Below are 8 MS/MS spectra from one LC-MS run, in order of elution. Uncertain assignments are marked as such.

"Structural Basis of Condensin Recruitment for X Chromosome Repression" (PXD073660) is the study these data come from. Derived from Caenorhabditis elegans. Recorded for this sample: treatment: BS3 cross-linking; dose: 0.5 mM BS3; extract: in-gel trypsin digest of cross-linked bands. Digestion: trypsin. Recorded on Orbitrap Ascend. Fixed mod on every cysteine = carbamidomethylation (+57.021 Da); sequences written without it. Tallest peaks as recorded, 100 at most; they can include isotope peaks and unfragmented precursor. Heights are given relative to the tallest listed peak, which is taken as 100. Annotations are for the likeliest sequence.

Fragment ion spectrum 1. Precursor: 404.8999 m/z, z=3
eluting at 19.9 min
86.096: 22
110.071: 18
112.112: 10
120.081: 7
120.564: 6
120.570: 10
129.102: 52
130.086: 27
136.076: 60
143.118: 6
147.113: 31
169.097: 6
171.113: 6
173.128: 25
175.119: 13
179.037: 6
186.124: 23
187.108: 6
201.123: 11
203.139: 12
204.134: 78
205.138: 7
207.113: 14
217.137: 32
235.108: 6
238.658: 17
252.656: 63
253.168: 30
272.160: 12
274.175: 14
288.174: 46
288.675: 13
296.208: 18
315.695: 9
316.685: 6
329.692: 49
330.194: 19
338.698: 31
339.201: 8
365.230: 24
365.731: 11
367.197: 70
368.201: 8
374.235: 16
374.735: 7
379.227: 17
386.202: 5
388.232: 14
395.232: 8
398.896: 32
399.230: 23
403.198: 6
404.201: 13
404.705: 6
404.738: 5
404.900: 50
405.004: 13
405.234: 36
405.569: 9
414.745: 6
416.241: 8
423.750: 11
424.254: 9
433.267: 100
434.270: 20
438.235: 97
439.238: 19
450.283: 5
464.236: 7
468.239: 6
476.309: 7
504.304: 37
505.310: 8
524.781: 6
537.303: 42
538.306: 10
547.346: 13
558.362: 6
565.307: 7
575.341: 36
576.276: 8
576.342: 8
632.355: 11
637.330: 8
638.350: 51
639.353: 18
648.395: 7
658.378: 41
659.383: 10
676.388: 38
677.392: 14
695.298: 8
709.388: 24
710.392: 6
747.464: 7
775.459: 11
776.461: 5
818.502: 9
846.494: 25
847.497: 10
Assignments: imm(L/I) at 86.096 | imm(H) at 110.071 | a1 at 112.112 | y1-H2O at 129.102 | y1-NH3 at 130.086 | imm(Y) at 136.076 | int VA-CO at 143.118 | y1 at 147.113 | int VA at 171.113 | int TV-CO at 173.128 | y2-H2O at 186.124 | y2-NH3 at 187.108 | int TV at 201.123 | y2 at 204.134 | y2 iso1 at 205.138 | int AY-CO at 207.113 | b3++ at 217.137 | int AY at 235.108 | b4++ at 252.656 | int ATV at 272.160 | b5++ at 288.174 | b5++ iso1 at 288.675 | b2 at 296.208 | b6-H2O++ at 329.692 | b6-H2O++ iso1 at 330.194 | b6++ at 338.698 | b6++ iso1 at 339.201 | y3 at 367.197 | y3 iso1 at 368.201 | b7-H2O++ at 379.227 | b7++ at 388.232 | prec-H2O+++ at 398.896 | prec-H2O+++ iso1 at 399.230 | prec+++ at 404.900 | prec+++ iso1 at 405.234 | prec+++ iso2 at 405.569 | b8-H2O++ at 414.745 | b3-NH3 at 416.241 | b8++ at 423.750 | b8++ iso1 at 424.254 | b3 at 433.267 | b3 iso1 at 434.270 | y4 at 438.235 | y4 iso1 at 439.238 | a4 at 476.309 | b4 at 504.304 | b4 iso1 at 505.310 | y5 at 537.303 | y5 iso1 at 538.306 | a5 at 547.346 | b5 at 575.341 | b5 iso1 at 576.342 | y6 at 638.350 | y6 iso1 at 639.353 | a6 at 648.395 | b6-H2O at 658.378 | b6-H2O iso1 at 659.383 | b6 at 676.388 | b6 iso1 at 677.392 | y7 at 709.388 | y7 iso1 at 710.392 | a7 at 747.464 | b7 at 775.459 | b7 iso1 at 776.461 | a8 at 818.502 | b8 at 846.494 | b8 iso1 at 847.497
Sequence: (+26)-IRHAATVAYGK - 90%
Explained intensity: 84% | Backbone bonds with an ion: 9 of 10 | Source protein: Condensin complex subunit 1 (dpy-28, Q9U2M1) | Location: 1141-1151 | Taxon: Caenorhabditis elegans | Measured neutral mass: 1211.678 Da

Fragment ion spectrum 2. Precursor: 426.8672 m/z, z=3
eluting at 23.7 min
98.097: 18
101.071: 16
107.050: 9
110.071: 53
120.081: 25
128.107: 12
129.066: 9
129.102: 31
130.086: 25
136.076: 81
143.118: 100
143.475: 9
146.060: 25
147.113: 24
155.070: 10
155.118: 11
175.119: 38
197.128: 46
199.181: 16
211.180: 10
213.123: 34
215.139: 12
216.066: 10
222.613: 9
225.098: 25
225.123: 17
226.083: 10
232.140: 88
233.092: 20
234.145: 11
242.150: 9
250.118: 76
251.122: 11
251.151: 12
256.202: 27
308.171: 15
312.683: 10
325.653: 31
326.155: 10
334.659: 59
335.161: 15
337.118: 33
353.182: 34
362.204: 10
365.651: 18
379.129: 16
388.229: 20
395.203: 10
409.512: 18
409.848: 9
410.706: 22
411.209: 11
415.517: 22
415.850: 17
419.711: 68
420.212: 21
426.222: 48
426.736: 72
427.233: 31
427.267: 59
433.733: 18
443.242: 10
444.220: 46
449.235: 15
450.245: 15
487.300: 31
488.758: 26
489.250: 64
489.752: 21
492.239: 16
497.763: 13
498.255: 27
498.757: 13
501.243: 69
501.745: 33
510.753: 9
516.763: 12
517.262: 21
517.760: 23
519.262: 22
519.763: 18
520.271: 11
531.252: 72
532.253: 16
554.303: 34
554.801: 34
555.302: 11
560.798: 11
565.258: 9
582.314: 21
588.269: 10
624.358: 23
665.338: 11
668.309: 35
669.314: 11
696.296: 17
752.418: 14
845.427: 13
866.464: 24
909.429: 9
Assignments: imm(H) at 110.071 | imm(Y) at 136.076 | y1 at 175.119 | y4++ at 222.613 | y2 at 232.140 | a2 at 250.118 | a2 iso1 at 251.122 | int GIH at 308.171 | y6-H2O++ at 325.653 | y6-H2O++ iso1 at 326.155 | y6++ at 334.659 | y6++ iso1 at 335.161 | int GIHS at 395.203 | y8-H2O++ at 410.706 | y8-H2O++ iso1 at 411.209 | y8++ at 419.711 | y8++ iso1 at 420.212 | y4 at 444.220 | y9-H2O++ at 492.239 | y9++ at 501.243 | y9++ iso1 at 501.745 | y5 at 531.252 | y5 iso1 at 532.253 | y6 at 668.309 | y6 iso1 at 669.314
Sequence: NYYGIHSPDGR - 99%
Explained intensity: 36% | Backbone bonds with an ion: 7 of 10 | Source protein: Condensin complex subunit dpy-26 (dpy-26, G5EGE9) | Location: 287-297 | Taxon: Caenorhabditis elegans | Measured neutral mass: 1277.580 Da | Peptide ends: one end was not made by the enzyme

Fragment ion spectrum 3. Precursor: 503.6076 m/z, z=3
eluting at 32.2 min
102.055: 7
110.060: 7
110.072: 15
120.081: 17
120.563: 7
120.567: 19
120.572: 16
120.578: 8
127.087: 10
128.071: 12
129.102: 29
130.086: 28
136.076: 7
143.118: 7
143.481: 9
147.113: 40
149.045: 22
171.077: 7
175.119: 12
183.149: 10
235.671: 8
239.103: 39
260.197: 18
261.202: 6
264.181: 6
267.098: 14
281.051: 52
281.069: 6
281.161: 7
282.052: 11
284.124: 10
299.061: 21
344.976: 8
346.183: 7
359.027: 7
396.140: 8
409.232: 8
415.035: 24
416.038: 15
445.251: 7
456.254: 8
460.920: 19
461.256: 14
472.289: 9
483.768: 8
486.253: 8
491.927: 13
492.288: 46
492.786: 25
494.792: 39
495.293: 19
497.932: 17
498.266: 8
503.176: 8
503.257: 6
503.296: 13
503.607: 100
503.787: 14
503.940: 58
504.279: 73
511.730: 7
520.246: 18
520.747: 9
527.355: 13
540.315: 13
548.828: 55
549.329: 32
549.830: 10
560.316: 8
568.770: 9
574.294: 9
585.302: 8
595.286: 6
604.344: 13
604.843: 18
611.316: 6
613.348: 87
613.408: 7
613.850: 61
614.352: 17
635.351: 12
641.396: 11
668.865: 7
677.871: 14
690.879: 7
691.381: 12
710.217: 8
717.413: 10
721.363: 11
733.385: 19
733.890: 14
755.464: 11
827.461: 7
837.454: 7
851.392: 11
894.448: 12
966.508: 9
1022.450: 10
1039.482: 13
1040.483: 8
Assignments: imm(E) at 102.055 | a1 at 127.087 | y1-H2O at 129.102 | y1-NH3 at 130.086 | y1 at 147.113 | y4++ at 235.671 | y2 at 260.197 | y2 iso1 at 261.202 | y5++ at 264.181 | b2-NH3 at 267.098 | b2 at 284.124 | b3-NH3 at 396.140 | y11+++ at 409.232 | int IRAD at 456.254 | y9-NH3++ at 483.768 | y9++ at 492.288 | y9++ iso1 at 492.786 | prec-NH3+++ at 497.932 | prec-NH3+++ iso1 at 498.266 | prec+++ at 503.607 | prec+++ iso1 at 503.940 | prec+++ iso2 at 504.279 | b9-NH3++ at 511.730 | b9++ at 520.246 | b9++ iso1 at 520.747 | y5 at 527.355 | y10-NH3++ at 540.315 | y10++ at 548.828 | y10++ iso1 at 549.329 | y10++ iso2 at 549.830 | b10++ at 568.770 | y11-H2O++ at 604.344 | y11-H2O++ iso1 at 604.843 | y11++ at 613.348 | y11++ iso1 at 613.850 | y11++ iso2 at 614.352 | y6 at 641.396 | y12-H2O++ at 668.865 | y12++ at 677.871 | y8 at 827.461 | b7-NH3 at 851.392 | b9-NH3 at 1022.450 | b9 at 1039.482 | b9 iso1 at 1040.483
Sequence: (+26)-QEEIRADNGPIIK - 65%
Measured neutral mass: 1507.801 Da

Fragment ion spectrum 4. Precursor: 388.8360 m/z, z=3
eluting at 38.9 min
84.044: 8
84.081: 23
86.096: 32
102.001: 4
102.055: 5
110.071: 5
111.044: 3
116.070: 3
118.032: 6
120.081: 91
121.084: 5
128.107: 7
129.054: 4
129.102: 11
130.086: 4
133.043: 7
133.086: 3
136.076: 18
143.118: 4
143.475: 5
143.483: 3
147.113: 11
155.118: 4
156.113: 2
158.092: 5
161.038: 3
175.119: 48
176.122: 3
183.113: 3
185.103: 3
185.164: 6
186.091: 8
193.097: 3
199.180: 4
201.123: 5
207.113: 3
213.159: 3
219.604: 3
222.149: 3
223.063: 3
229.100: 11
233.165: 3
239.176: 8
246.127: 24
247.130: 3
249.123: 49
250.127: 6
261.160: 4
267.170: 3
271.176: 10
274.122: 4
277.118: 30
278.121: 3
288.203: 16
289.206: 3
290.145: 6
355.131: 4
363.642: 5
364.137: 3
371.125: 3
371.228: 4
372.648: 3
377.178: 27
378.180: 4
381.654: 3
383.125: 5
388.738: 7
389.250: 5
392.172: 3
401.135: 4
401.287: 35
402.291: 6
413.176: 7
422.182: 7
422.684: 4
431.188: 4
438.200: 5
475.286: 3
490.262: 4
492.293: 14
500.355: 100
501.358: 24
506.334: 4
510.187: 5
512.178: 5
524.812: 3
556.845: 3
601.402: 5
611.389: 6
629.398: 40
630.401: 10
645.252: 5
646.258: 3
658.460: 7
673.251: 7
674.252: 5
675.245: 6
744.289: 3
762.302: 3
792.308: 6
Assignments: imm(L/I) at 86.096 | a1 at 133.043 | imm(Y) at 136.076 | y1-NH3 at 158.092 | y1 at 175.119 | y1 iso1 at 176.122 | a2 at 246.127 | a2 iso1 at 247.130 | b2 at 274.122 | y2 at 290.145 | y3 at 377.178 | y3 iso1 at 378.180 | y4 at 490.262 | b4 at 512.178 | b5 at 675.245 | y6 at 792.308
Sequence: CLVDYISDR plus an aluminium ion in place of three protons (+23.958 Da), site not determined - 90%
Source protein: Condensin complex subunit capg-1 (capg-1, G5EFJ4) | Location: 508-516 | Taxon: Caenorhabditis elegans | Measured neutral mass: 1163.486 Da

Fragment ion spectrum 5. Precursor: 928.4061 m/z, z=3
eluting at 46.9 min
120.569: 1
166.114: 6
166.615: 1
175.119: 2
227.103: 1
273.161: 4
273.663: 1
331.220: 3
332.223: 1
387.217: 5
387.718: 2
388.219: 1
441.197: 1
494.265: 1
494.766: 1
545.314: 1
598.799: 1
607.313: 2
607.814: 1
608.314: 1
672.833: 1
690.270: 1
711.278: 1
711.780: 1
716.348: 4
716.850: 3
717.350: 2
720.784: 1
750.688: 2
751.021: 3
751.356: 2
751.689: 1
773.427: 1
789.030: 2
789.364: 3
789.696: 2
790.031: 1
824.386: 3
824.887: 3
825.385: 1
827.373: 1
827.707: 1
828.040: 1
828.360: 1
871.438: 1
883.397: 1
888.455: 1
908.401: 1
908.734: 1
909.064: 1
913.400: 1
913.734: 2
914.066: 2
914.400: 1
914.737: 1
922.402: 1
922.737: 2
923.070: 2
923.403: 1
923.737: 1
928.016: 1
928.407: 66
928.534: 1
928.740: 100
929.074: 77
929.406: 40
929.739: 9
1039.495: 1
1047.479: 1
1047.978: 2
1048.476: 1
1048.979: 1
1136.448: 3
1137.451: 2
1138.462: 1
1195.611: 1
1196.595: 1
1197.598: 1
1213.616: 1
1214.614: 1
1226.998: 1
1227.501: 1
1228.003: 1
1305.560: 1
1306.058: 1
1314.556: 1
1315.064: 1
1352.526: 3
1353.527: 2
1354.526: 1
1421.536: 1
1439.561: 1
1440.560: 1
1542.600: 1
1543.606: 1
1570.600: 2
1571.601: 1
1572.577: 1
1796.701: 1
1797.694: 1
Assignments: y2++ at 166.114 | y2++ iso1 at 166.615 | y1 at 175.119 | int PE at 227.103 | y4++ at 273.161 | y4++ iso1 at 273.663 | y2 at 331.220 | y2 iso1 at 332.223 | y6++ at 387.217 | y6++ iso1 at 387.718 | y6++ iso2 at 388.219 | int PEVD at 441.197 | y8++ at 494.265 | y8++ iso1 at 494.766 | y4 at 545.314 | y10-NH3++ at 598.799 | y10++ at 607.313 | y10++ iso1 at 607.814 | y10++ iso2 at 608.314 | y11++ at 672.833 | b6 at 690.270 | b13-H2O++ at 711.278 | b13-H2O++ iso1 at 711.780 | y12++ at 716.348 | y12++ iso1 at 716.850 | y12++ iso2 at 717.350 | y6 at 773.427 | y14++ at 824.386 | y14++ iso1 at 824.887 | y14++ iso2 at 825.385 | y21+++ at 827.373 | y21+++ iso1 at 827.707 | y21+++ iso2 at 828.040 | y7 at 888.455 | prec-H2O+++ at 922.402 | prec-NH3+++ at 922.737 | prec-NH3+++ iso1 at 923.070 | prec-NH3+++ iso2 at 923.403 | prec-NH3+++ iso3 at 923.737 | prec+++ at 928.407 | prec+++ iso1 at 928.740 | prec+++ iso2 at 929.074 | prec+++ iso3 at 929.406 | y18++ at 1047.479 | y18++ iso1 at 1047.978 | y18++ iso2 at 1048.476 | y18++ iso3 at 1048.979 | b10 at 1136.448 | b10 iso1 at 1137.451 | b10 iso2 at 1138.462 | y10-H2O at 1195.611 | y10-NH3 at 1196.595 | y10-NH3 iso1 at 1197.598 | y10 at 1213.616 | y10 iso1 at 1214.614 | b22++ at 1226.998 | b22++ iso1 at 1227.501 | b22++ iso2 at 1228.003 | b12 at 1352.526 | b12 iso1 at 1353.527 | b12 iso2 at 1354.526 | b13-H2O at 1421.536 | b13 at 1439.561 | b13 iso1 at 1440.560 | a14 at 1542.600 | a14 iso1 at 1543.606 | b14 at 1570.600 | b14 iso1 at 1571.601 | b16 at 1796.701 | b16 iso1 at 1797.694
Sequence: TSDDDRPYADTDSMPEVDLDVDRR - 99%
Explained intensity: 90% | Backbone bonds with an ion: 12 of 23 | Source protein: Chromosome condensation protein dpy-27 (dpy-27, P48996) | Location: 10-33 | Taxon: Caenorhabditis elegans | Measured neutral mass: 2782.196 Da | Peptide ends: one end was not made by the enzyme

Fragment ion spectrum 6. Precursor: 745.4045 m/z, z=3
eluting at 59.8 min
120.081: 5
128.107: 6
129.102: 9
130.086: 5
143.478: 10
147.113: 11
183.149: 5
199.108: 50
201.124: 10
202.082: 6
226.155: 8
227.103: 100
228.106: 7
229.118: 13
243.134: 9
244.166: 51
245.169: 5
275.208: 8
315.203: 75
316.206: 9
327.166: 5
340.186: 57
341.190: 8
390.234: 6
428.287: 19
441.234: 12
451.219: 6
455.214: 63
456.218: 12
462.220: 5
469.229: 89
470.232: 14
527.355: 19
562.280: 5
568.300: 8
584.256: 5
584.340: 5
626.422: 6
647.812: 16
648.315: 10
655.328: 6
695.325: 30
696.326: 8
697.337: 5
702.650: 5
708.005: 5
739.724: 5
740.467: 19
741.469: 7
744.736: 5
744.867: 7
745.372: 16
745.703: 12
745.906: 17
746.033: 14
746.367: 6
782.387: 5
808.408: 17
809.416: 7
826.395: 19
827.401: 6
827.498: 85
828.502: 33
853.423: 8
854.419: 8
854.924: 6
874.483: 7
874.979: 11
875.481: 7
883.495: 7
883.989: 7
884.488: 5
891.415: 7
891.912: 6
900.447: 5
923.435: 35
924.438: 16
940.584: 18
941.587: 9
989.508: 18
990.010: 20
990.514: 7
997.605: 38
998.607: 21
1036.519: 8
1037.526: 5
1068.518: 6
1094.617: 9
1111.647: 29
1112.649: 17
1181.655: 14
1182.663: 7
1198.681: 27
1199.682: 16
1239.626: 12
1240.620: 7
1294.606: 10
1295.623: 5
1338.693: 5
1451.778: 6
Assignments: y1-H2O at 129.102 | y1-NH3 at 130.086 | y1 at 147.113 | a2 at 199.108 | int LS at 201.124 | int SN at 202.082 | y2-H2O at 226.155 | b2 at 227.103 | b2 iso1 at 228.106 | int ID at 229.118 | int EI at 243.134 | y2 at 244.166 | y2 iso1 at 245.169 | y3 at 315.203 | y3 iso1 at 316.206 | b3 at 340.186 | b3 iso1 at 341.190 | y4 at 428.287 | a4 at 441.234 | b4-H2O at 451.219 | int PEID at 455.214 | int PEID iso1 at 456.218 | b4 at 469.229 | b4 iso1 at 470.232 | y5 at 527.355 | int PEIDL at 568.300 | y6 at 626.422 | int PEIDLS at 655.328 | b6 at 695.325 | b6 iso1 at 696.326 | prec-NH3+++ at 739.724 | y7 at 740.467 | y7 iso1 at 741.469 | b7 at 808.408 | b7 iso1 at 809.416 | y8 at 827.498 | y8 iso1 at 828.502 | y17-H2O++ at 874.483 | y17-NH3++ at 874.979 | y17-NH3++ iso1 at 875.481 | y17++ at 883.495 | y17++ iso1 at 883.989 | y17++ iso2 at 884.488 | b8 at 923.435 | b8 iso1 at 924.438 | y9 at 940.584 | y9 iso1 at 941.587 | y10 at 997.605 | y10 iso1 at 998.607 | b9 at 1036.519 | b9 iso1 at 1037.526 | y11-NH3 at 1094.617 | y11 at 1111.647 | y11 iso1 at 1112.649 | y12-NH3 at 1181.655 | y12-NH3 iso1 at 1182.663 | y12 at 1198.681 | y12 iso1 at 1199.682 | b12 at 1294.606
Sequence: (+26)-AEIEPEIDLSNGLSNVVIAPK - 70%
Measured neutral mass: 2233.192 Da

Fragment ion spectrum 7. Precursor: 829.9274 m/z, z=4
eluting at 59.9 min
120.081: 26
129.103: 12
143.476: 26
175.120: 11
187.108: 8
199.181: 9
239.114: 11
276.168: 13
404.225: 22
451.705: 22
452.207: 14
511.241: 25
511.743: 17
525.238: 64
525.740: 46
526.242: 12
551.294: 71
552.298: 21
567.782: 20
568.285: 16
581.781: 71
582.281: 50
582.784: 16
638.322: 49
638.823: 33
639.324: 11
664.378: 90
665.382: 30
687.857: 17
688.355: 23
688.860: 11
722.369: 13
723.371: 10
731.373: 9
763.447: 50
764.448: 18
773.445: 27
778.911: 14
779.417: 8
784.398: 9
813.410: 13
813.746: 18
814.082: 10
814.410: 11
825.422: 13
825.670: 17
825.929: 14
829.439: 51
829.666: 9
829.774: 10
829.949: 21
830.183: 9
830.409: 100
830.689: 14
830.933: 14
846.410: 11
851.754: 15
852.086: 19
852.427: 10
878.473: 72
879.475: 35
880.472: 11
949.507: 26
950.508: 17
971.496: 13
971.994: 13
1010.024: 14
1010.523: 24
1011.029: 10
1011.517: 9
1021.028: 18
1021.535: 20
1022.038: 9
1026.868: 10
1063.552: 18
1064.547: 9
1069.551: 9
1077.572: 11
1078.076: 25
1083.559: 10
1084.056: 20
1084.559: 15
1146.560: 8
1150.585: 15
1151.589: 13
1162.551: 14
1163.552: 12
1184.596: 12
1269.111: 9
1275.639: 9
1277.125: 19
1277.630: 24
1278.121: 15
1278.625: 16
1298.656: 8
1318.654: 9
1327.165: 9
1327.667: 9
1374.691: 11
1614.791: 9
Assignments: imm(F) at 120.081 | y1 at 175.120 | int VS at 187.108 | b2 at 239.114 | y2 at 276.168 | y3 at 404.225 | b7++ at 451.705 | b7++ iso1 at 452.207 | b8++ at 525.238 | b8++ iso1 at 525.740 | b8++ iso2 at 526.242 | y4 at 551.294 | y4 iso1 at 552.298 | b9++ at 581.781 | b9++ iso1 at 582.281 | b9++ iso2 at 582.784 | b10++ at 638.322 | b10++ iso1 at 638.823 | b10++ iso2 at 639.324 | y5 at 664.378 | y5 iso1 at 665.382 | b11++ at 687.857 | b11++ iso1 at 688.355 | b11++ iso2 at 688.860 | b12-H2O++ at 722.369 | b12++ at 731.373 | y6 at 763.447 | y6 iso1 at 764.448 | b13-H2O++ at 778.911 | b13-H2O++ iso1 at 779.417 | b21+++ at 813.410 | b21+++ iso1 at 813.746 | b21+++ iso2 at 814.082 | b21+++ iso3 at 814.410 | prec-NH3++++ at 825.422 | prec-NH3++++ iso1 at 825.670 | b22+++ at 851.754 | b22+++ iso1 at 852.086 | b22+++ iso2 at 852.427 | y7 at 878.473 | y7 iso1 at 879.475 | y7 iso2 at 880.472 | y8 at 949.507 | y8 iso1 at 950.508 | y17++ at 971.496 | y17++ iso1 at 971.994 | b17++ at 1010.024 | b17++ iso1 at 1010.523 | b17++ iso2 at 1011.029 | y18++ at 1021.028 | y18++ iso1 at 1021.535 | y18++ iso2 at 1022.038 | y9 at 1063.552 | y9 iso1 at 1064.547 | y19++ at 1077.572 | y19++ iso1 at 1078.076 | b18++ at 1083.559 | b18++ iso1 at 1084.056 | b18++ iso2 at 1084.559 | y10 at 1150.585 | y10 iso1 at 1151.589 | b9 at 1162.551 | b9 iso1 at 1163.552 | b10 at 1275.639 | b22++ at 1277.125 | b22++ iso1 at 1277.630 | b22++ iso2 at 1278.121 | b22++ iso3 at 1278.625
Sequence: THFHHNQFIIVSLKQGMFSNADVLFQTR as its M+1 isotope - 99%
Explained intensity: 74% | Backbone bonds with an ion: 18 of 27 | Source protein: Mitotic chromosome and X-chromosome-associated protein mix-1 (mix-1, Q09591) | Location: 1148-1175 | Taxon: Caenorhabditis elegans | Measured neutral mass: 3315.680 Da (M+1 peak)

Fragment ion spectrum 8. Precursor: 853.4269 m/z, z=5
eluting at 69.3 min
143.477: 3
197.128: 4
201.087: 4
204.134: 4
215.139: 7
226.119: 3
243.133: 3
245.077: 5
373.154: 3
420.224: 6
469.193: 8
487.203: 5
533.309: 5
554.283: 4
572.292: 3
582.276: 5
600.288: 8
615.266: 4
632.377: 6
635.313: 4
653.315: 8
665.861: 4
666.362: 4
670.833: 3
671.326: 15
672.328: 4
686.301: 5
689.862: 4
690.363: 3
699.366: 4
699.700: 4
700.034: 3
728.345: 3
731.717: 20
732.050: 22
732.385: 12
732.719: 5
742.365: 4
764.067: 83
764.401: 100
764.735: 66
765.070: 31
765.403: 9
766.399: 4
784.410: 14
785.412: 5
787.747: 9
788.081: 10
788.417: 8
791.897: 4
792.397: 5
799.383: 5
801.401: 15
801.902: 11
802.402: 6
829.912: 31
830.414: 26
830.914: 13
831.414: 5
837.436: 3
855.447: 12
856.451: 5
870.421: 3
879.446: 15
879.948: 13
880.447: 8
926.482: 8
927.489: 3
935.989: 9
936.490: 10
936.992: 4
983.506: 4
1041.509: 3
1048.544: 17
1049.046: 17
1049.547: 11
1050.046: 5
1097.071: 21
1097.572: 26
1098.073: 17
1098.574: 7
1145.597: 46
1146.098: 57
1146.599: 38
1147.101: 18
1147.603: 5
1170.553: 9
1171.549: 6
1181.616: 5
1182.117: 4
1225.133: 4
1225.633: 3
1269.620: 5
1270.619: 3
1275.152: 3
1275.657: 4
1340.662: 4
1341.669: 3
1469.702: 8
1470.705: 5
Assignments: int AE at 201.087 | y2 at 204.134 | a2 at 215.139 | int PQ at 226.119 | b2 at 243.133 | int ED at 245.077 | int PPPQ at 420.224 | b4-H2O at 469.193 | b4 at 487.203 | int PPPQL at 533.309 | a5 at 572.292 | b5-H2O at 582.276 | b5 at 600.288 | int PPPQLV at 632.377 | b6-H2O at 653.315 | b6 at 671.326 | b6 iso1 at 672.328 | y19+++ at 699.366 | y19+++ iso1 at 699.700 | y19+++ iso2 at 700.034 | y20+++ at 731.717 | y20+++ iso1 at 732.050 | y20+++ iso2 at 732.385 | y20+++ iso3 at 732.719 | y21+++ at 764.067 | y21+++ iso1 at 764.401 | y21+++ iso2 at 764.735 | y21+++ iso3 at 765.070 | b7 at 784.410 | b7 iso1 at 785.412 | y22+++ at 787.747 | y22+++ iso1 at 788.081 | y22+++ iso2 at 788.417 | y14-H2O++ at 792.397 | y14++ at 801.401 | y14++ iso1 at 801.902 | y14++ iso2 at 802.402 | y15++ at 829.912 | y15++ iso1 at 830.414 | y15++ iso2 at 830.914 | y15++ iso3 at 831.414 | b8-H2O at 837.436 | b8 at 855.447 | b8 iso1 at 856.451 | y16++ at 879.446 | y16++ iso1 at 879.948 | y16++ iso2 at 880.447 | b9 at 926.482 | b9 iso1 at 927.489 | y17++ at 935.989 | y17++ iso1 at 936.490 | y17++ iso2 at 936.992 | b10 at 1041.509 | y19++ at 1048.544 | y19++ iso1 at 1049.046 | y19++ iso2 at 1049.547 | y19++ iso3 at 1050.046 | y20++ at 1097.071 | y20++ iso1 at 1097.572 | y20++ iso2 at 1098.073 | y20++ iso3 at 1098.574 | y21++ at 1145.597 | y21++ iso1 at 1146.098 | y21++ iso2 at 1146.599 | y21++ iso3 at 1147.101 | b11 at 1170.553 | b11 iso1 at 1171.549 | b12 at 1269.620 | b12 iso1 at 1270.619 | y24++ at 1275.152 | y24++ iso1 at 1275.657 | b13 at 1340.662 | b13 iso1 at 1341.669 | b14 at 1469.702 | b14 iso1 at 1470.705
Sequence: ELEDIALAADEVAELMTSAPPPQLVGPSAEMREEIQNIGK as its M+1 isotope - 99%
Explained intensity: 91% | Backbone bonds with an ion: 22 of 39 | Source protein: Condensin complex subunit dpy-26 (dpy-26, G5EGE9) | Location: 710-749 | Taxon: Caenorhabditis elegans | Measured neutral mass: 4262.098 Da (M+1 peak)